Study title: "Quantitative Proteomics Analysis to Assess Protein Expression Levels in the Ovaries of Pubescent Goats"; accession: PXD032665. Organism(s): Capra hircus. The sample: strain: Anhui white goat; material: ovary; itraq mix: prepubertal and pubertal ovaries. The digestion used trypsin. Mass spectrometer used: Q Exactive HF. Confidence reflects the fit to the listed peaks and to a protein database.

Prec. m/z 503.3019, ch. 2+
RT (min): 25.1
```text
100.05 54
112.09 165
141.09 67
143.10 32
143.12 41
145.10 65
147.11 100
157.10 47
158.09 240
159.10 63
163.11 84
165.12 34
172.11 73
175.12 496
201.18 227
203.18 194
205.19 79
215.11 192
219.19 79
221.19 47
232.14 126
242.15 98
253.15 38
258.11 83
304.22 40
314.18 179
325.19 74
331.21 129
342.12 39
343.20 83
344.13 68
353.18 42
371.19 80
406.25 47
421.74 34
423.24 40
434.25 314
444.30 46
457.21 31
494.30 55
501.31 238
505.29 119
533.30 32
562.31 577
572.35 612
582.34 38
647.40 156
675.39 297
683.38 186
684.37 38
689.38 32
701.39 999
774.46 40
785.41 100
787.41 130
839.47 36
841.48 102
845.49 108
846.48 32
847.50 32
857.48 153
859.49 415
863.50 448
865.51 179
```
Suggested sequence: (itraq8)-EAGIVGR (99%)
Modifications: an iTRAQ 8-plex tag on the N-terminus; Elemental formula: C36[13C]7H76N13[15N]O13; Theoretical neutral mass: 1004.5921 Da; Intensity explained: 46%; Backbone bonds with an ion: 6 of 6; Residues the ladder does not order: none
Peaks accounted for:
```text
100.05 54 unknown
112.09 165 imm(R-NH3)
141.09 67 unknown
143.10 32 unknown
143.12 41 unknown
145.10 65 unknown
147.11 100 unknown
157.10 47 internal-VG
158.09 240 y(1)-NH3
159.10 63 unknown
163.11 84 unknown
165.12 34 unknown
172.11 73 unknown
175.12 496 y(1)
201.18 227 unknown
203.18 194 unknown
205.19 79 unknown
215.11 192 y(2)-NH3
219.19 79 unknown
221.19 47 unknown
232.14 126 y(2)
242.15 98 internal-AGI
253.15 38 unknown
258.11 83 unknown
304.22 40 unknown
314.18 179 y(3)-NH3
325.19 74 unknown
331.21 129 y(3)
342.12 39 unknown
343.20 83 unknown
344.13 68 unknown
353.18 42 unknown
371.19 80 unknown
406.25 47 a(1)
421.74 34 unknown
423.24 40 unknown
434.25 314 b(1)
444.30 46 y(4)
457.21 31 unknown
494.30 55 precursor-H2O^2
501.31 238 y(5)
505.29 119 b(2)
533.30 32 unknown
562.31 577 b(3)
572.35 612 y(6)
582.34 38 unknown
647.40 156 a(4)
675.39 297 b(4)
683.38 186 unknown
684.37 38 unknown
689.38 32 unknown
701.39 999 unknown
774.46 40 b(5)
785.41 100 unknown
787.41 130 unknown
839.47 36 unknown
841.48 102 unknown
845.49 108 unknown
846.48 32 unknown
847.50 32 unknown
857.48 153 unknown
859.49 415 unknown
863.50 448 unknown
865.51 179 unknown
```